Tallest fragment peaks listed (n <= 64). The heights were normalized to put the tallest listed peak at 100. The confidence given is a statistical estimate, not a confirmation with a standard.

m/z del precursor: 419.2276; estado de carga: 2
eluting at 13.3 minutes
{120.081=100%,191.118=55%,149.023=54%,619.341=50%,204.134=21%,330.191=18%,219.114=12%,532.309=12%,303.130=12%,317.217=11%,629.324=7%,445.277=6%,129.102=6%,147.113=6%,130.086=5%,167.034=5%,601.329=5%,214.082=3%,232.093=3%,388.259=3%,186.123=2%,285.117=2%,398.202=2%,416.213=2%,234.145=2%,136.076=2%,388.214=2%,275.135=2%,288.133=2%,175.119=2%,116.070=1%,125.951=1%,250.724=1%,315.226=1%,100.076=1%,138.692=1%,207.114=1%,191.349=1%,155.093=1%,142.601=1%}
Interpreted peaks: {"120.081": "Imm-F", "191.118": "a2", "619.341": "y7", "204.134": "y2", "219.114": "b2", "532.309": "y6", "303.130": "internal SSGA", "317.217": "y3", "445.277": "y5", "129.102": "y1-H2O", "147.113": "y1", "130.086": "y1-NH3", "601.329": "y7-H2O", "214.082": "internal SSG-H2O", "232.093": "internal SSG", "388.259": "y4", "186.123": "y2-H2O", "288.133": "b3-H2O"}
Leading candidate: AFSSGALGK (almost certain)
Modifications: none; Molecular formula: C37H60N10O12; Explained intensity: 74%; Bonds covered: 7 of 8; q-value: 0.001; Neutral mass: 836.441 Da; Residues the ladder does not order: A1-F2

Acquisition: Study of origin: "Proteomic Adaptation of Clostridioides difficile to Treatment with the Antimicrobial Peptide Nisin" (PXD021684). The origin of the sample is Clostridioides difficile 630. Sonication lysis, membrane enrichment by ultracentrifugation with high-salt/carbonate washes, cytosolic supernatant; SDS-PAGE, lanes cut into slices, in-gel trypsin digestion; nanoLC C18 80 min gradient; cytosol on LTQ Orbitrap XL top5, membrane on Q Exactive top10. The sample: strain: 630Δerm; genotype: wild type; material: cells; medium: brain heart infusion; treatment: none (control, before nisin); time: 0 min; extract: membrane fraction; method: Q Exactive, top10 DDA. Proteins were subjected to digestion with trypsin. Fragmentation mode: HCD.